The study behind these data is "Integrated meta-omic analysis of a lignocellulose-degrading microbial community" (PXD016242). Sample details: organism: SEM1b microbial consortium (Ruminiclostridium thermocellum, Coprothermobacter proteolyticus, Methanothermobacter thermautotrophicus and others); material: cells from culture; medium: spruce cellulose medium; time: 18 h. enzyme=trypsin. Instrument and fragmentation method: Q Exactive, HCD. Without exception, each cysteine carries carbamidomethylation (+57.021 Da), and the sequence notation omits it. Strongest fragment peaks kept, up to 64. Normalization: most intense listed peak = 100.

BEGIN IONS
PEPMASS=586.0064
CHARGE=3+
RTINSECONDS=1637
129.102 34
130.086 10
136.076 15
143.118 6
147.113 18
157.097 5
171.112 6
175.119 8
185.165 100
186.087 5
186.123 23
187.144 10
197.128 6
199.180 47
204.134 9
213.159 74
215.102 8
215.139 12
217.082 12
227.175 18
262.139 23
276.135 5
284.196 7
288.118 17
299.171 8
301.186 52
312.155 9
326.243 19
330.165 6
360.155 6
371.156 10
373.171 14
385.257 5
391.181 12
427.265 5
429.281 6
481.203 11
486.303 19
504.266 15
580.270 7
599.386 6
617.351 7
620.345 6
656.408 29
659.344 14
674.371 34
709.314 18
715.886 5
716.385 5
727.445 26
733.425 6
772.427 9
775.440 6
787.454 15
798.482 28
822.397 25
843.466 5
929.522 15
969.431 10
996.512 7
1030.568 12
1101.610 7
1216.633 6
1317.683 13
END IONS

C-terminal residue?
The residue is lysine (K).

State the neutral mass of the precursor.
The expression (m/z − 1.00728) × 3 evaluates to 1754.997 Da.

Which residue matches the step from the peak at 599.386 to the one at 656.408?
Delta = 57.022; match: glycine (G) (residue mass 57.021).

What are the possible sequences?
{"LVLITDATMAAGLGKPGK": "very high"}

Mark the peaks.
129.102 = y1-H2O | 130.086 = y1-NH3 | 143.118 = int. GL-CO | 147.113 = y1 | 171.112 = int. GL | 185.165 = a2 | 186.123 = y2-H2O | 187.144 = int. IT-CO | 197.128 = int. IT-H2O | 199.180 = int. LI-CO | 204.134 = y2 | 213.159 = b2 | 215.139 = int. IT | 217.082 = int. TD | 227.175 = int. LI | 288.118 = int. TDA | 299.171 = int. AGLG | 301.186 = y3 | 312.155 = int. ITD-H2O | 326.243 = b3 | 330.165 = int. ITD | 429.281 = y4 | 486.303 = y5 | 599.386 = y6 | 656.408 = y7 | 659.344 = y14^2 | 715.886 = y15^2 | 716.385 = y15^2 M+1 | 727.445 = y8 | 772.427 = y16^2 | 798.482 = y9 | 929.522 = y10 | 1030.568 = y11 | 1101.610 = y12 | 1216.633 = y13 | 1317.683 = y14
Probably mixed in: VDEHVELM[+15.9949]IGLIEDK (3+, m/z 585.97): 215.102 = b2 | 262.139 = y2 | 391.181 = y3 | 481.203 = b4 | 504.266 = y4 | 580.270 = b5 | 617.351 = y5 | 674.371 = y6 | 709.314 = b6 | 787.454 = y7 | 822.397 = b7 | 969.431 = b8